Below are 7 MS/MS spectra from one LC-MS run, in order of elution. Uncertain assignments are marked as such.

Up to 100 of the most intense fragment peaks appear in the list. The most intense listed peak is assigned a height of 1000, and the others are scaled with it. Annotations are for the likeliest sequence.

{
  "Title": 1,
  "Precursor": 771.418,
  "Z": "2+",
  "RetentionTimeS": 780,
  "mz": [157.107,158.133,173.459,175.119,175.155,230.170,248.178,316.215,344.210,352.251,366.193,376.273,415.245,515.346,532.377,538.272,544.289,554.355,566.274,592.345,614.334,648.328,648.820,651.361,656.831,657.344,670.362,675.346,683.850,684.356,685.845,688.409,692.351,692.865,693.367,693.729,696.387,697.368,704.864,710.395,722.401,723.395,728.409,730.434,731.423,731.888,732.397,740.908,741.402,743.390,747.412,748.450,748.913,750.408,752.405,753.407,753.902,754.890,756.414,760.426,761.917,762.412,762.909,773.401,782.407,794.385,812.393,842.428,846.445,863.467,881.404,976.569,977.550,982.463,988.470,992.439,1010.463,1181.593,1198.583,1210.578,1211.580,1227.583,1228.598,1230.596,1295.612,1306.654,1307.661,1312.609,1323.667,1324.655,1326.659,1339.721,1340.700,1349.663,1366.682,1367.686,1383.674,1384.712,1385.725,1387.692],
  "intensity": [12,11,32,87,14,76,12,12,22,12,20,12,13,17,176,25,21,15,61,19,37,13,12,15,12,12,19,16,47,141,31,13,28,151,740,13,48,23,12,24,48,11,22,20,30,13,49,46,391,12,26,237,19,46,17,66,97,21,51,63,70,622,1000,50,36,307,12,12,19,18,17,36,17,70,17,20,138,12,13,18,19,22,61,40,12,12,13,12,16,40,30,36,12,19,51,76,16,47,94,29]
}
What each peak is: y_1-H2O (157.11) | y_1 (175.12) | tag ion (230.17) | a_1 (316.22) | b_1 (344.21) | b_2 (415.25) | y_2-NH3 (515.35) | y_2 (532.38) | a_3 (538.27) | b_3 (566.27) | b_8-H2O^2 (675.35) | b_8^2 (684.36) | y_4-H2O (730.43) | y_4-NH3 (731.42) | y_4 (748.45) | parent-H2O^2 (762.41) | parent-NH3^2 (762.91) | b_5 (794.39) | y_5-NH3 (846.45) | y_5 (863.47) | b_6 (881.40) | y_6 (976.57) | a_7 (982.46) | b_7-H2O (992.44) | b_7 (1010.46) | y_8-NH3 (1181.59)
Ranked matches:
#1 (+229.16)-NAELDSEK(+229.16)R with a sodium ion in place of a proton (+21.982 Da) (unlocalised) (highly likely)
Neutral mass: 1540.821 Da

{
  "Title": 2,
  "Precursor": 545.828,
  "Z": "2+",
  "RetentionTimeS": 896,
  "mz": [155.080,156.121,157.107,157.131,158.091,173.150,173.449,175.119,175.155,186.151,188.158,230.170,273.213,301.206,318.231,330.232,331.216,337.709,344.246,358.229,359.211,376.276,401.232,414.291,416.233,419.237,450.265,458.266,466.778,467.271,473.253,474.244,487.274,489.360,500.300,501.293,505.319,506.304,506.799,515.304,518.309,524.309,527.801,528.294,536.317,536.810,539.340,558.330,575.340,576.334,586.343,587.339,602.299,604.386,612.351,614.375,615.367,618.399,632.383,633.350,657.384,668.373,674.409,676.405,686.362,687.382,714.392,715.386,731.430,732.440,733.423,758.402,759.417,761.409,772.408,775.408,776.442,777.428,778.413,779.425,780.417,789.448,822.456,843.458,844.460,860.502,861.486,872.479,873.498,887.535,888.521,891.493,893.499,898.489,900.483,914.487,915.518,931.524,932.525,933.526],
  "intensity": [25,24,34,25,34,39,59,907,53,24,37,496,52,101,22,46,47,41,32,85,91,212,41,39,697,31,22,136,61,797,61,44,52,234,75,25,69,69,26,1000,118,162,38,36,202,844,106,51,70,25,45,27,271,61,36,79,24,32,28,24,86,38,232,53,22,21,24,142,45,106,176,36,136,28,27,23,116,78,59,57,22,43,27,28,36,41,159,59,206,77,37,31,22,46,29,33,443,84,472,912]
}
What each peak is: y_1-H2O (157.11) | y_1-NH3 (158.09) | y_1 (175.12) | tag ion (230.17) | a_1 (273.21) | b_1 (301.21) | y_2 (331.22) | y_5^2 (337.71) | internal-PFR (401.23) | b_2 (416.23) | b_6^2 (458.27) | internal-VPFR (500.30) | b_3 (515.30) | parent-H2O^2 (536.32) | parent-NH3^2 (536.81) | y_4 (575.34) | b_4 (612.35) | y_5-NH3 (657.38) | y_5 (674.41) | a_5 (731.43) | a_5+i (732.44) | b_5 (759.42) | y_6-NH3 (772.41) | b_6-NH3 (898.49) | b_6 (915.52)
Ranked matches:
#1 (+229.16)-ADVPFRR picked at isotope +1 (highly likely)
Share of listed intensity explained: 47%
Neutral mass: 1089.641 Da (M+1 peak)

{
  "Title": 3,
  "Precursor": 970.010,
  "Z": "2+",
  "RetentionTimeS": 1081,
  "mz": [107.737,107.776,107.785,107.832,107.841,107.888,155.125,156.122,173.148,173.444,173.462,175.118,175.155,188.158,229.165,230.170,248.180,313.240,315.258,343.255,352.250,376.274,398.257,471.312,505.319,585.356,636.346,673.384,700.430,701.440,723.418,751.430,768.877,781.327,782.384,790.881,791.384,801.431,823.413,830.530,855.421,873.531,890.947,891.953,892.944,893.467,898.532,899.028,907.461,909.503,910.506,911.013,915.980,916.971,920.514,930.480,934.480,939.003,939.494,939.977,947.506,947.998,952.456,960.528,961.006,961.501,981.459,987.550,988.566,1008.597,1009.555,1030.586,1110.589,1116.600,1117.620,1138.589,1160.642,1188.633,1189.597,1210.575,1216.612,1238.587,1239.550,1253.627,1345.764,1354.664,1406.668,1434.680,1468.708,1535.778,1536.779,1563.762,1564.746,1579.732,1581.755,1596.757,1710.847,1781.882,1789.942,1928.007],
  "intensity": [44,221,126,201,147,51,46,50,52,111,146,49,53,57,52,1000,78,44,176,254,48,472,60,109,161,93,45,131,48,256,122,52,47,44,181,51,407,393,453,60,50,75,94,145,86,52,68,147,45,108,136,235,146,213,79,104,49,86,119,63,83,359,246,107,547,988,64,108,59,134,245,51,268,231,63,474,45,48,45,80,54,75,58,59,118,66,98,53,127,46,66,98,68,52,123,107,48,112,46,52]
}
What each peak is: tag ion (230.17) | a_1 (315.26) | b_1 (343.26) | y_1 (376.27) | b_2 (471.31) | y_2 (505.32) | b_3 (585.36) | y_4 (701.44) | b_5 (801.43) | b_6 (952.46) | parent-H2O^2 (961.01) | parent-NH3^2 (961.50) | y_8 (1138.59) | b_9 (1238.59) | y_9 (1253.63) | y_10 (1354.66) | y_11 (1468.71) | b_12 (1563.76) | y_12-NH3 (1579.73) | y_12 (1596.76)
Ranked matches:
#1 (+229.16)-LQNTDEGTQPVEK(+229.16) with a sodium ion in place of a proton (+21.982 Da); the site is not settled (highly likely)
Neutral mass: 1938.005 Da

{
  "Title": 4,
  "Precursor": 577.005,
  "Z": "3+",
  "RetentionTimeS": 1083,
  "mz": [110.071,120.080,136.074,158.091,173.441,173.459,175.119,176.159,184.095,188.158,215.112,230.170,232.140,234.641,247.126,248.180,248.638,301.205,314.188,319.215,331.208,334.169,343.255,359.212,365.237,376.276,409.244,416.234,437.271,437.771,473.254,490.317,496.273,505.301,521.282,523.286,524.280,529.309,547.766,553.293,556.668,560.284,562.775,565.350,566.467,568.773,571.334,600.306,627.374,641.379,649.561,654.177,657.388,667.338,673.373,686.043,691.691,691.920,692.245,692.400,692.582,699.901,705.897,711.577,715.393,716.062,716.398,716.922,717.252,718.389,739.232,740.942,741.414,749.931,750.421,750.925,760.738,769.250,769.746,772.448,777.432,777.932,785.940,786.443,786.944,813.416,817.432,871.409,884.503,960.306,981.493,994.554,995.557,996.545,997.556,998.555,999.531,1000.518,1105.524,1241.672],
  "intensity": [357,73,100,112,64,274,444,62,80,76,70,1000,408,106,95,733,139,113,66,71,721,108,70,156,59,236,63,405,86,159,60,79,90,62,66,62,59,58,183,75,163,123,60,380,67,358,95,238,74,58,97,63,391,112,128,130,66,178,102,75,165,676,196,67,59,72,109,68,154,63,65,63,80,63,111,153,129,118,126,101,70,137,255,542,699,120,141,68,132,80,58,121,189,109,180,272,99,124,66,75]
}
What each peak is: y_1-NH3 (158.09) | y_1 (175.12) | y_2-NH3 (215.11) | tag ion (230.17) | y_2 (232.14) | b_1 (301.21) | y_3 (331.21) | b_2 (416.23) | b_4 (560.28) | b_7^2 (565.35) | parent-NH3^3 (571.33) | y_6 (600.31) | y_11^2 (657.39) | b_5 (673.37) | b_10^2 (699.90) | y_12-H2O^2 (705.90) | b_6 (772.45)
Ranked matches:
#1 (+229.16)-AN(+0.98)SGLVK(+229.16)PGDVGR (almost certain)
Share of listed intensity explained: 34%
Neutral mass: 1727.993 Da

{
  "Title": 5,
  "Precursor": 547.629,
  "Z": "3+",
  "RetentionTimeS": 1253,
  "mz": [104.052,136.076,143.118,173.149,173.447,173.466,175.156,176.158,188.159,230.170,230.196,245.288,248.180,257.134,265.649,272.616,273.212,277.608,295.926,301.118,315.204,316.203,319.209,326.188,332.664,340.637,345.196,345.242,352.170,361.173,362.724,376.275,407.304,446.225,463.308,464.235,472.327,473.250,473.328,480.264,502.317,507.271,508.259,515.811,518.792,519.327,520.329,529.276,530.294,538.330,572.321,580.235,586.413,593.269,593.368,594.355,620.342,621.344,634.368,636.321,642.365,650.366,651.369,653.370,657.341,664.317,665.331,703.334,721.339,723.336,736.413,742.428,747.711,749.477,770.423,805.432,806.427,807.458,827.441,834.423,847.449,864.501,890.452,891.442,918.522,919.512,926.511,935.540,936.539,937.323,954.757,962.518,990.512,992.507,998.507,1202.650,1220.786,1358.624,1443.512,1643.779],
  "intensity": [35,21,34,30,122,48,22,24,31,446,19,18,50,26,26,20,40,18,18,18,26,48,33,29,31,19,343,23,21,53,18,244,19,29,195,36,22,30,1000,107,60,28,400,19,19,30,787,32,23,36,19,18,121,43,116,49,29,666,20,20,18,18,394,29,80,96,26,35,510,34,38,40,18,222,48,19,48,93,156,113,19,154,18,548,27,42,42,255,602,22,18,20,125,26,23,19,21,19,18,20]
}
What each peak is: imm(M) (104.05) | tag ion (230.17) | y_4^2 (326.19) | y_1 (376.28) | b_2-H2O (446.23) | y_2 (463.31) | b_2 (464.24) | y_3-H2O (502.32) | y_3 (520.33) | a_4 (636.32) | y_4 (651.37) | b_5-CH4SO (657.34) | b_4 (664.32) | b_5-H2O (703.33) | b_5 (721.34) | b_6-CH4SO (770.42) | a_6 (806.43) | y_6 (807.46) | b_7-CH4SO (827.44) | b_6 (834.42) | b_7 (891.44) | b_8-CH4SO (926.51) | a_8 (962.52) | b_8 (990.51)
Ranked matches:
#1 (+229.16)-SM(+15.99)EAGIGVMGSK(+229.16) (almost certain)
Share of listed intensity explained: 42%
Neutral mass: 1639.865 Da
Cleavage: one end was not made by the enzyme

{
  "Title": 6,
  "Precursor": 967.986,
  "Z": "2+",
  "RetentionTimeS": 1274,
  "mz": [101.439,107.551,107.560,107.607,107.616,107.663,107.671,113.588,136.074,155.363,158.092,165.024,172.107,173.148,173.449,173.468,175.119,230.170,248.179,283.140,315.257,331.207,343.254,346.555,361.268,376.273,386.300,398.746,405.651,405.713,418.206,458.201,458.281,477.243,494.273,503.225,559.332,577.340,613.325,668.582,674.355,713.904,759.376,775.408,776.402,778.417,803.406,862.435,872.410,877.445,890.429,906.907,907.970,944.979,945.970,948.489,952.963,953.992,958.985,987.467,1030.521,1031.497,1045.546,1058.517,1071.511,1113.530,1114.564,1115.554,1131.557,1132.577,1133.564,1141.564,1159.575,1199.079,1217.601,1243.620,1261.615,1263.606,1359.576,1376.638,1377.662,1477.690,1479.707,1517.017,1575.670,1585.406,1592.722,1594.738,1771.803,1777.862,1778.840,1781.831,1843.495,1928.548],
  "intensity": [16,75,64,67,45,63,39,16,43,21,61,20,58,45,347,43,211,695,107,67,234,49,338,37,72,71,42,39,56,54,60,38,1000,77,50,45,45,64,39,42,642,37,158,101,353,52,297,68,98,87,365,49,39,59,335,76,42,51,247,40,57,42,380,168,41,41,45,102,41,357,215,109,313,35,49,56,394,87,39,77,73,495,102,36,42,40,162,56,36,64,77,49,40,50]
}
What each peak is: imm(Y) (136.07) | y_1-NH3 (158.09) | y_1 (175.12) | tag ion (230.17) | internal-PGQ (283.14) | a_1 (315.26) | y_3 (331.21) | b_1 (343.25) | b_2 (458.28) | y_4-NH3 (477.24) | y_4 (494.27) | internal-PGQYG (503.23) | b_3 (559.33) | b_4 (674.36) | y_7-NH3 (759.38) | a_5 (775.41) | y_7 (776.40) | b_5 (803.41) | a_6 (862.44) | b_6-H2O (872.41) | y_8 (877.45) | b_6 (890.43) | y_9 (948.49) | parent-H2O^2 (958.99) | b_7 (987.47) | a_8 (1030.52) | y_10 (1045.55) | b_8 (1058.52) | y_11-H2O (1114.56) | y_11-NH3 (1115.55) | y_11 (1132.58) | b_9-H2O (1141.56) | b_9 (1159.58) | y_12-H2O (1243.62) | y_12 (1261.62) | y_13 (1376.64) | y_14 (1477.69) | y_15-NH3 (1575.67) | y_15 (1592.72)
Ranked matches:
#1 (+229.16)-LN(+0.98)TDESPATPGQYGVR (almost certain)
Share of listed intensity explained: 70%
Neutral mass: 1933.957 Da

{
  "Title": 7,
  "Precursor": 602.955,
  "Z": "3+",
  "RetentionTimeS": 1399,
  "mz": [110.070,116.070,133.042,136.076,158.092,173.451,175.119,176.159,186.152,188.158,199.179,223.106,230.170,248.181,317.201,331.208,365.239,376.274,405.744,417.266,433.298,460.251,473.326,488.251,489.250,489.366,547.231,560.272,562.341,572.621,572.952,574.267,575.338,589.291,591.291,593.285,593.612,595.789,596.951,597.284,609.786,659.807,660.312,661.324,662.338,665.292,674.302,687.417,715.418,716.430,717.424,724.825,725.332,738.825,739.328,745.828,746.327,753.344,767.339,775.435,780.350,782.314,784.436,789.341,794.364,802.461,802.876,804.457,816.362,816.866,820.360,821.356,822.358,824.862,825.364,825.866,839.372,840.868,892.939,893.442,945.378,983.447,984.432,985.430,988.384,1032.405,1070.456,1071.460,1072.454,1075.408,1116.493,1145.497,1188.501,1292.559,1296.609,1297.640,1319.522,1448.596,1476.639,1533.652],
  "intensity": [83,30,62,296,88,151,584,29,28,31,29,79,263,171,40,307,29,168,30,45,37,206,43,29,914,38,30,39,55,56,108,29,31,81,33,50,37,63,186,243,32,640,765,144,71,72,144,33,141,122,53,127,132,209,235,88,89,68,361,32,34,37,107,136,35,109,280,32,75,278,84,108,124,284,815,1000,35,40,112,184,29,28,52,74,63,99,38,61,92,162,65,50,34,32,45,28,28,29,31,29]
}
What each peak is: -
Ranked matches: not identified
Neutral mass: 1805.843 Da

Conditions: The sample comes from Arabidopsis thaliana. Sample conditions: material: seedling. The enzyme used for digestion was trypsin. Instrument: Q Exactive, HCD.